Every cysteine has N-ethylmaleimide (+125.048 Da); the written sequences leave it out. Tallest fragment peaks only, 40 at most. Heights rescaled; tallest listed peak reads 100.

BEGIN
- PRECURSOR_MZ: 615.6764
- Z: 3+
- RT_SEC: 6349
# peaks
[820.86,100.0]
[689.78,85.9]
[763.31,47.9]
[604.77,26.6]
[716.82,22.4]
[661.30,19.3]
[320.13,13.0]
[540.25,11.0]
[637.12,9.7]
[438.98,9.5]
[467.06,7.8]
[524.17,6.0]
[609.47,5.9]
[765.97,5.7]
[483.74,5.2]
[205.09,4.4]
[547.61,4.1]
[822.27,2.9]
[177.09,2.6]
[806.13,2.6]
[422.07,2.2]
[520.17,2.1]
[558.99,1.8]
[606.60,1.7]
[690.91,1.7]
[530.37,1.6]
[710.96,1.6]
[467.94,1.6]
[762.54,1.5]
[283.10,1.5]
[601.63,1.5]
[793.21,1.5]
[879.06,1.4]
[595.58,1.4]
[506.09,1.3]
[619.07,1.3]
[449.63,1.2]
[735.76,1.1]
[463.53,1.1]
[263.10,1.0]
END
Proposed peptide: GFDFGIEIPVKPEVVAK - probable
Mods: none
Elemental formula: C88H137N19O24
Explained intensity: 84%
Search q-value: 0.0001
Stretches of unproven order: G1-F2, P9-K17
Ion assignments: 177.09 = a2 | 205.09 = b2 | 320.13 = b3 | 438.98 = a4 | 467.06 = b4 | 467.94 = b4 M+1 | 483.74 = y9++ | 524.17 = b5 | 540.25 = y10++ | 547.61 = y15+++ | 604.77 = y11++ | 637.12 = b6 | 661.30 = y12++ | 689.78 = y13++ | 763.31 = y14++ | 820.86 = y15++

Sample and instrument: The protein sample was treated with trypsin for digestion. Instrument and fragmentation method: Orbitrap Fusion Lumos, CID. The fragment scans are low resolution (about ±0.5 m/z).